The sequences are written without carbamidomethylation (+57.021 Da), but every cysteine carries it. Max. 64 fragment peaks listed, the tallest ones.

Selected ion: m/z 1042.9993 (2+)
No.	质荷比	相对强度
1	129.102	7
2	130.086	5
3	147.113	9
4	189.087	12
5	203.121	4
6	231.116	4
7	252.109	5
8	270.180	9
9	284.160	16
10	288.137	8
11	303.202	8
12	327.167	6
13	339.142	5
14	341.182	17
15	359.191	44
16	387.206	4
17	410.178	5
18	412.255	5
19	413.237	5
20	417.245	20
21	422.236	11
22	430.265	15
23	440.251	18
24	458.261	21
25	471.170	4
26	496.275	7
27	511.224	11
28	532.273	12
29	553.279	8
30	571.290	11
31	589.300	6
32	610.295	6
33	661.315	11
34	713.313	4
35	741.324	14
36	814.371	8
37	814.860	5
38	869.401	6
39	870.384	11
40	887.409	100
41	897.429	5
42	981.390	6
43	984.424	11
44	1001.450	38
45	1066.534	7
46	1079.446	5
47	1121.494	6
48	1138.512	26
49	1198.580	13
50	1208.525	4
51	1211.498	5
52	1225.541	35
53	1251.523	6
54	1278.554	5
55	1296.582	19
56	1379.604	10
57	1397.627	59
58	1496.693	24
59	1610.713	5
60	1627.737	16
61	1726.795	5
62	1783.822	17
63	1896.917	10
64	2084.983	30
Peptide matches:
- STIGVMVTASHNPEEDNGVK | almost certain, 99%
Modifications: none | Formula: C86H141N25O33S | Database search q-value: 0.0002 | Measured neutral mass: 2083.984 Da | Residues whose order the peaks leave open: S1-T2, P13-E14, G18-V19
Ions assigned: y1 147.113; y3 303.202; y4 417.245; y5 532.273; y6 661.315; y8 887.409; y9 1001.450; y10 1138.512; y11 1225.541; y12 1296.582; y13 1397.627; y14 1496.693; y15 1627.737; y15(2+) 814.371; y16 1726.795; y17 1783.822; y18 1896.917; b2 189.087; b4 359.191; b5 458.261; b6 589.300; b12 1198.580; y1-18 129.102; y1-17 130.086; y8-18 869.401; y8-17 870.384; y9-17 984.424; y10-17 1121.494; y11-17 1208.525; y15-17 1610.713; b3-18 284.160; b4-18 341.182; b5-18 440.251; b6-18 571.290; b11-18 1066.534; a5 430.265; parent 2084.983; int VM-28 203.121; int VM 231.116; int HN 252.109; int IGV 270.180; int GVM 288.137; int SHN 339.142; int GVMV 387.206; int ASHN 410.178; int PEED 471.170

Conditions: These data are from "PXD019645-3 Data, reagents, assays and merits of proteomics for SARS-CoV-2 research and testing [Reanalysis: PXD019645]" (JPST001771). Sample details: material: cells. Enzyme: trypsin. Analysis was carried out on Orbitrap Fusion Lumos.